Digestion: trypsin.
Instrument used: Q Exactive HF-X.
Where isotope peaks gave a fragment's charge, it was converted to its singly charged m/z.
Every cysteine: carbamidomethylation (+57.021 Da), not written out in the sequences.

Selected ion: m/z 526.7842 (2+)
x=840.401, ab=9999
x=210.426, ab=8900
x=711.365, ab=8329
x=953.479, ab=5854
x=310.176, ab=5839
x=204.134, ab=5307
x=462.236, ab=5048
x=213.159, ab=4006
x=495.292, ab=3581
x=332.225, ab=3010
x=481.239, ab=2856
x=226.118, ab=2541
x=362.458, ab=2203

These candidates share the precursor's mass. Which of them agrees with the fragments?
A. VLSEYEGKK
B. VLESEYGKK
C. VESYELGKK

It is B, VLESEYGKK. In terms of matched b and y ions, the counts are 4 for A, 6 for B and 2 for C.

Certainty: 99%
Annotation: y3 332.23, y4 495.29, y6 711.37, y7 840.40, y8 953.48, b2 213.16